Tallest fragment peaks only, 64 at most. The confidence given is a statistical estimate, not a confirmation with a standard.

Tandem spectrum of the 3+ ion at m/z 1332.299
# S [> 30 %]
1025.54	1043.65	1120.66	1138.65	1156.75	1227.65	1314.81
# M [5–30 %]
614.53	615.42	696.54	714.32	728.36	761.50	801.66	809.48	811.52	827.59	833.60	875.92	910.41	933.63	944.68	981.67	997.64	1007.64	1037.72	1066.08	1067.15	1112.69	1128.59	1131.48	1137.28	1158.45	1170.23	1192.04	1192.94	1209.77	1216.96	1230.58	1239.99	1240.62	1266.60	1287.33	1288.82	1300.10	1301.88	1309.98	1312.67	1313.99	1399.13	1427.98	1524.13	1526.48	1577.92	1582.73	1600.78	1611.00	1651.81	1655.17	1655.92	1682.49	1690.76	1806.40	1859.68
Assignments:
| m/z | ion |
|---|---|
| 761.50 | y(6) |
| 933.63 | y(8) +TA |
| 1312.67 | y(11) +SEY |
| 714.32 | y(12)^2 +N(+0.98) |
| 1655.92 | y(14) +DI |
| 1600.78 | y(28)^2 |
| 1240.62 | y(32)^3 |
| 1611.00 | b(13) |
| 1170.23 | b(20)^2 |
| 1227.65 | b(21)^2 +D |
| 1582.73 | a(13) |
| 1690.76 | b(29)^2 or b(14)-NH3 |
Putative peptide: QFPEEYTKNLFNVPETSSNLDIN(+0.98)SEYTAFPVENR picked at isotope +1 (prob. 85%)
Mods: deamidation on N23
Molecular formula: C178H261N43O62
Calculated mass: 3992.8592 Da
Backbone bonds with an ion: 9 of 33
Taxon: Bacillus subtilis
Measured neutral mass: 3993.875 Da (M+1 peak)
Order taken from the database: Q1-F2, P3-Y6, T7-V13, P14-L20, S24-Y26, T27-A28, F29-R34

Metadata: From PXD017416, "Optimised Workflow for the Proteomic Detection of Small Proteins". organism=Bacillus subtilis subsp. subtilis str. 168. Experimental condition: strain: 168 trp+; material: cells (intracellular proteins); extract: Arg-C digest; method: LTQ Orbitrap Elite, CID. Fragmentation by CID. Low-resolution MS/MS; allow 0.5 m/z on fragment masses.